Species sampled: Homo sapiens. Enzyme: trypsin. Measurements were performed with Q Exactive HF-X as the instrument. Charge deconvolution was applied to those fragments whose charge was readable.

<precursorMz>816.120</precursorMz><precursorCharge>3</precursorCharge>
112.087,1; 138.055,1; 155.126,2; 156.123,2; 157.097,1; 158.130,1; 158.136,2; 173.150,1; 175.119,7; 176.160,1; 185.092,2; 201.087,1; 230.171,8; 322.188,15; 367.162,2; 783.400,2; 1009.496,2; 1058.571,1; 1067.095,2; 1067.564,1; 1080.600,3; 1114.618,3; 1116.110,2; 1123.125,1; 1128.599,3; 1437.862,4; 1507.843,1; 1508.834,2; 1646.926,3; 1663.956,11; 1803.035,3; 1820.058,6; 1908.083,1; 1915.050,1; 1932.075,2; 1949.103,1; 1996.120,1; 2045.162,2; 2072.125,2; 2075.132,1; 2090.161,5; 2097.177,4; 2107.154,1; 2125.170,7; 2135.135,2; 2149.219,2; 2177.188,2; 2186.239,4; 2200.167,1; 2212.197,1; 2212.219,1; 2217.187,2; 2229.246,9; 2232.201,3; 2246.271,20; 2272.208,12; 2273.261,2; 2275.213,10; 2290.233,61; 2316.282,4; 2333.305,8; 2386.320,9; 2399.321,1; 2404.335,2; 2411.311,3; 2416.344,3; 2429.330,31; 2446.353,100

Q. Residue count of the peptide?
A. It contains 18 residues.

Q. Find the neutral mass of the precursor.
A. M = (m/z − 1.00728) × 3 = 2445.338 Da.

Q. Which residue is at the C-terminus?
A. Arginine (R)

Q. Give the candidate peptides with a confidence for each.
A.
1) (+42.01)-ASPSLERPEK(+229.16)GAGK(+229.16)SEFR (near certain, 99%)

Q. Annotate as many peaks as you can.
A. 112.087 = R-NH3 immonium, 175.119 = y1, 201.087 = b2, 230.171 = tag ion, 322.188 = y2, 367.162 = b4-H2O, 783.400 = b7, 1009.496 = b9, 1080.600 = y8, 1437.862 = y9, 1646.926 = y11-NH3, 1663.956 = y11, 1803.035 = y12-NH3, 1820.058 = y12, 1932.075 = y13-NH3, 1949.103 = y13, 1996.120 = b15, 2045.162 = y14-NH3, 2097.177 = a16, 2107.154 = b16-H2O, 2125.170 = b16, 2149.219 = y15, 2229.246 = y16-NH3, 2246.271 = y16, 2316.282 = y17-NH3, 2333.305 = y17, 2446.353 = prec

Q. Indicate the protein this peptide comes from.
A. KRR1 small subunit processome component homolog (KRR1, Q13601), residues 2 to 19.

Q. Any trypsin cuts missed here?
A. The enzyme failed to cut after K10 and K14, giving a count of 2.